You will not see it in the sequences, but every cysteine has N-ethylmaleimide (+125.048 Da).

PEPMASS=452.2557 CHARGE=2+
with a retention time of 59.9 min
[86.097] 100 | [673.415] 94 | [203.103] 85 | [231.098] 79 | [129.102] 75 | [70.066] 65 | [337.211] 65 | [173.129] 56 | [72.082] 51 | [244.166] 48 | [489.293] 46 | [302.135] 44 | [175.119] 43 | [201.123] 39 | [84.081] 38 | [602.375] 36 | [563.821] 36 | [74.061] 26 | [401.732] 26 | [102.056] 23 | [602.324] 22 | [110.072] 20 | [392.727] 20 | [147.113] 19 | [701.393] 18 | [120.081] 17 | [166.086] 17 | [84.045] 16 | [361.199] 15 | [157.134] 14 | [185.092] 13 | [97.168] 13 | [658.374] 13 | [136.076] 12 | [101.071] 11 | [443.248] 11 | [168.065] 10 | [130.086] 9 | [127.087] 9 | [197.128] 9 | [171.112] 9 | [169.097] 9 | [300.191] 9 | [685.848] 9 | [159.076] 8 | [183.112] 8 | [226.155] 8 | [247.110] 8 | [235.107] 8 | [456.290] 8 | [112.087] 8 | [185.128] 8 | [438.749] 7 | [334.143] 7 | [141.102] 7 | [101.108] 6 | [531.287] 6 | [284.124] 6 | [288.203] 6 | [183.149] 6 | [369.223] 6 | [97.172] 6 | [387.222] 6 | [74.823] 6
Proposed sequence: TEAIKWR
Probability: 0.99
Molecular formula: C41H66N12O11
Calculated monoisotopic mass: 902.4974 Da
Bonds covered: 6 of 6
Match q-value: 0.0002
Stretches of unproven order: none
Annotation: a1 74.061 | E-H2O immonium 84.045 | K-NH3 immonium 84.081 | L/I immonium 86.097 | K immonium 101.108 | E immonium 102.056 | R-NH3 immonium 112.087 | internal-AI-CO 157.134 | y1 175.119 | internal-AI 185.128 | a2 203.103 | b2 231.098 | b3-H2O 284.124 | b3 302.135 | y5^2 337.211 | y2 361.199 | y6-H2O^2 392.727 | y6^2 401.732 | parent-H2O^2 443.248 | y3 489.293 | y4 602.375 | y5 673.415

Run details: Species sampled: Drosophila melanogaster. Conditions of this sample: strain: S2R+; material: cells; genotype: control knockdown (lacZ dsRNA). Proteolytic enzyme: trypsin. Instrument: Q Exactive Plus; fragmentation: HCD.